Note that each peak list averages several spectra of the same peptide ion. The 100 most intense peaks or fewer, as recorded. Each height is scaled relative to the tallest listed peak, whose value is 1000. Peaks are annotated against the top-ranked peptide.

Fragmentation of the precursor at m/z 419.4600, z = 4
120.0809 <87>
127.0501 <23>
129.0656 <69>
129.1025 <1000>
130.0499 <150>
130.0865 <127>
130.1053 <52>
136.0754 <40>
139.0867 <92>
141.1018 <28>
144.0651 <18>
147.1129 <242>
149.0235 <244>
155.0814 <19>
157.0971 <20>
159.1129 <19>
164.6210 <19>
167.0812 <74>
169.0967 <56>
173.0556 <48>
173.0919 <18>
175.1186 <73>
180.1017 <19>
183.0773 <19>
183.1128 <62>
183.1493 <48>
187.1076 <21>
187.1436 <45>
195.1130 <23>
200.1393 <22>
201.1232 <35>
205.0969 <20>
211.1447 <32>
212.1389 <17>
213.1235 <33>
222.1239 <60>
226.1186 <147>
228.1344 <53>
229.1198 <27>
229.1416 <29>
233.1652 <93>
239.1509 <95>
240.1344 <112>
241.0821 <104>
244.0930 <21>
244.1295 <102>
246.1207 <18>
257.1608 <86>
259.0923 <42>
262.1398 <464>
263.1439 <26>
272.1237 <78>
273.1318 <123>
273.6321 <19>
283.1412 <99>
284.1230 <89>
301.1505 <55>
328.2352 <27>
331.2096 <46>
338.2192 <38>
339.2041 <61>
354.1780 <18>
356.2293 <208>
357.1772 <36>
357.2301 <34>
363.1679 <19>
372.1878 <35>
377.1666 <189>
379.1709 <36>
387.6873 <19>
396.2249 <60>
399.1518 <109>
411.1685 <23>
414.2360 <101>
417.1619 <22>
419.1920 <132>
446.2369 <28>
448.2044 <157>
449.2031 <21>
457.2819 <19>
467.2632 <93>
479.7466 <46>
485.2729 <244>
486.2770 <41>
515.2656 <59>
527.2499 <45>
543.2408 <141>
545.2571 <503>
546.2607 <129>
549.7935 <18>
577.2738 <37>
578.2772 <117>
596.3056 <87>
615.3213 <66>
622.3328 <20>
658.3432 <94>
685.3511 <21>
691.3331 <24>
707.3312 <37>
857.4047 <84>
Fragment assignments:
b2-H2O²⁺ 120.0809
int AG 129.0656
y1-H2O 129.1025
y1-NH3 130.0865
y1-H2O 13C 130.1053
int PA-CO 141.1018
y1 147.1129
int PA 169.0967
int GD 173.0556
int LP-CO 183.1493
int QV-CO 200.1393
int VE-CO 201.1232
int LP 211.1447
int QV 228.1344
int VE 229.1198
b2-H2O 239.1509
b2-NH3 240.1344
int EE-H2O 241.0821
int AGD 244.0930
y2-H2O 244.1295
b2 257.1608
int EE 259.0923
y2 262.1398
y2 13C 263.1439
y5²⁺ 273.1318
y5²⁺ 13C 273.6321
int PAD 284.1230
a3 328.2352
b3-H2O 338.2192
b3-NH3 339.2041
b3 356.2293
int QVE 357.1772
b3 13C 357.2301
y3 377.1666
int PADD 399.1518
y4 448.2044
y4 13C 449.2031
a4 457.2819
b4-H2O 467.2632
b4 485.2729
b4 13C 486.2770
y5-H2O 527.2499
y5 545.2571
y5 13C 546.2607
b5-H2O 596.3056
y6 658.3432
b6 685.3511
b8 857.4047
Sequence: KQVEEAGDK(+31.99)LPADDK
Confidence: very high, 99%
PTMs: dioxidation on K9; Matched intensity: 66%; From protein: Chaperone protein DnaK (dnaK, P0A6Y8); Taxon: Escherichia coli

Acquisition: Sample from Escherichia coli. Precursor fragmentation: HCD.